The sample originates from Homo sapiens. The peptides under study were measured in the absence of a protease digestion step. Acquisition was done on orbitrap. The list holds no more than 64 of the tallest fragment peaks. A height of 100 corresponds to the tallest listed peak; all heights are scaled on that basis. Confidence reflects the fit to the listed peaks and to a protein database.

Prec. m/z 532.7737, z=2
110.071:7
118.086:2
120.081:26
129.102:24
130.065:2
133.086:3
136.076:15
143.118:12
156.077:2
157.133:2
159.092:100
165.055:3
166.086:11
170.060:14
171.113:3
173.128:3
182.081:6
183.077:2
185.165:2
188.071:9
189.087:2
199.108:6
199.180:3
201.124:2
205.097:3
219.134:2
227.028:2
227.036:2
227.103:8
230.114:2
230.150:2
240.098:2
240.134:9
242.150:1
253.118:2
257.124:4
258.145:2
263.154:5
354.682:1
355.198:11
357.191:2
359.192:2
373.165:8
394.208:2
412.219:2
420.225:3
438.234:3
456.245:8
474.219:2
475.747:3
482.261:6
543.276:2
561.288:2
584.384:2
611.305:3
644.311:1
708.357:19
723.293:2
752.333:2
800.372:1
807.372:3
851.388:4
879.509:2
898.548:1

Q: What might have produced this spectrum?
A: GLWPEKTSF 0.99

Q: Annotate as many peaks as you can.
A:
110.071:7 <none>
118.086:2 <none>
120.081:26 <immonium F>
129.102:24 <none>
130.065:2 <none>
133.086:3 <none>
136.076:15 <none>
143.118:12 <a2>
156.077:2 <none>
157.133:2 <none>
159.092:100 <immonium W>
165.055:3 <none>
166.086:11 <y1>
170.060:14 <none>
171.113:3 <b2>
173.128:3 <none>
182.081:6 <none>
183.077:2 <none>
185.165:2 <none>
188.071:9 <none>
189.087:2 <int. TS>
199.108:6 <int. PE-CO>
199.180:3 <none>
201.124:2 <none>
205.097:3 <none>
219.134:2 <none>
227.028:2 <none>
227.036:2 <none>
227.103:8 <int. PE>
230.114:2 <none>
230.150:2 <int. KT>
240.098:2 <none>
240.134:9 <int. EK-H2O>
242.150:1 <none>
253.118:2 <y2>
257.124:4 <none>
258.145:2 <int. EK>
263.154:5 <none>
354.682:1 <y6^2>
355.198:11 <int. PEK>
357.191:2 <b3>
359.192:2 <int. EKT>
373.165:8 <none>
394.208:2 <none>
412.219:2 <none>
420.225:3 <none>
438.234:3 <none>
456.245:8 <int. PEKT>
474.219:2 <none>
475.747:3 <none>
482.261:6 <y4>
543.276:2 <int. PEKTS>
561.288:2 <none>
584.384:2 <none>
611.305:3 <y5>
644.311:1 <none>
708.357:19 <y6>
723.293:2 <none>
752.333:2 <none>
800.372:1 <none>
807.372:3 <none>
851.388:4 <none>
879.509:2 <none>
898.548:1 <none>

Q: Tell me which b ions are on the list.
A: b2 and b3.

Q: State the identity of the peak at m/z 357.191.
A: mz=357.191; ion=b3; description=the first 3 residues (GLW), charge 1+

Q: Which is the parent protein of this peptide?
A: Very large A-kinase anchor protein (CRYBG3, Q68DQ2), residues 2211 to 2219.